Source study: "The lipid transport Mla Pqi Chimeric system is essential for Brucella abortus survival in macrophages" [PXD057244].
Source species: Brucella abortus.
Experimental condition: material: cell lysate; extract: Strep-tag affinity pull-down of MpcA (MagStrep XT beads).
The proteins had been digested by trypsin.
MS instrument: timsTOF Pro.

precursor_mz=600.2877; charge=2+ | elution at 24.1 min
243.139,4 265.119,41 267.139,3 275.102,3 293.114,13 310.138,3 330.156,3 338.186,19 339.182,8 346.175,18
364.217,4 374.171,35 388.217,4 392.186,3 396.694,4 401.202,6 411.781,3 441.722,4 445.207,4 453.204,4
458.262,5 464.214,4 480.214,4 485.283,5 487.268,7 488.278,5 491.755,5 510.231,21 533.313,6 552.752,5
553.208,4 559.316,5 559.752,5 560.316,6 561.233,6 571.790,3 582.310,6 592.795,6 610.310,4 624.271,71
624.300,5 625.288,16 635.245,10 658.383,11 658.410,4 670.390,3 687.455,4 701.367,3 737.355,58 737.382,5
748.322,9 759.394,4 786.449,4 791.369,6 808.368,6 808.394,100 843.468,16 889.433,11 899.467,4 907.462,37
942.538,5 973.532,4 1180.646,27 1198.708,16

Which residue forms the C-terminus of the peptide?
Arginine, symbol R.

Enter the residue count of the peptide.
It contains 10 residues.

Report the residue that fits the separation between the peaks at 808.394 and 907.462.
The gap equals 99.068 and corresponds to valine (V), which has a residue mass of 99.068.

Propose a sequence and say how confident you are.
EYVAINGDYR - 0.99

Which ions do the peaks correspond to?
y2 338.19
y3 453.20
y4 510.23
y5 624.27
y6 737.36
y7 808.39
y8 907.46
b2 293.11
b3 392.19
y7-NH3 791.37
b2-H2O 275.10
b3-H2O 374.17
b4-H2O 445.21
a2 265.12

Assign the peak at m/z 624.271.
The identity of the m/z 624.271 peak is y5: the last 5 residues (NGDYR), charge 1+.